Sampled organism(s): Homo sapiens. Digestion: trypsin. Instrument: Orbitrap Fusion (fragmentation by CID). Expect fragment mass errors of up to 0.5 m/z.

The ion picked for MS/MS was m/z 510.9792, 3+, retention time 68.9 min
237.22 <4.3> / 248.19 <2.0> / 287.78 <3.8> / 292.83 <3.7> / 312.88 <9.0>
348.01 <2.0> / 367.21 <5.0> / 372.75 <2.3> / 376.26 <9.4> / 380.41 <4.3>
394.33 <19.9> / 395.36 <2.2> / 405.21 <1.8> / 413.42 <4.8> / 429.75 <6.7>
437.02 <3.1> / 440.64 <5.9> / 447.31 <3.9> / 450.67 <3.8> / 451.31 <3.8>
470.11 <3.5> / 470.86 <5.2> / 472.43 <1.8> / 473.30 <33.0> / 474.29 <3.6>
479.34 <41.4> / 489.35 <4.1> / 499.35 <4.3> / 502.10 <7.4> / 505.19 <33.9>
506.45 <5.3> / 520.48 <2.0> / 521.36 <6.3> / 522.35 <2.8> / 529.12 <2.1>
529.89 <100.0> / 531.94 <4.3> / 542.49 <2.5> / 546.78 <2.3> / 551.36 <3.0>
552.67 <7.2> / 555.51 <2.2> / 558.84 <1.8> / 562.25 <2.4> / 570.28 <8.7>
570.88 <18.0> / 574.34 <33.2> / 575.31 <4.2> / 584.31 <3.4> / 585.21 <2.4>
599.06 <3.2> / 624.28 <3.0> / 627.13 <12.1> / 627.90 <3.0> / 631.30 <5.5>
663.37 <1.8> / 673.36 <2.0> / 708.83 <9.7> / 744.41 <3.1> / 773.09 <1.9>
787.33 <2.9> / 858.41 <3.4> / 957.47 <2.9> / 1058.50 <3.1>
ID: [TMT6plex]-GSSAVLNVTPK[TMT6plex] (99%)
Elemental formula: C62[13C]8H121N15[15N]2O20
Precursor error: -1.6 ppm
Share of listed intensity explained: 62%
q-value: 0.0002
Source protein: DENN domain-containing protein 3 (DENND3, A2RUS2)
Protein positions: 501-511
Organism: Homo sapiens
Measured neutral mass: 1529.916 Da
Residues whose order the peaks leave open: G1-V5
Peak labels: y1 376.26, y2 473.30, y3 574.34, y5 787.33, y5^2 394.33, b5 631.30, b6 744.41, b6^2 372.75, b7 858.41, b7^2 429.75, b8 957.47, b8^2 479.34, b9 1058.50, b9^2 529.89, y9-18^2 570.28, precursor-18^3 505.19, y2 isotope 474.29, y3 isotope 575.31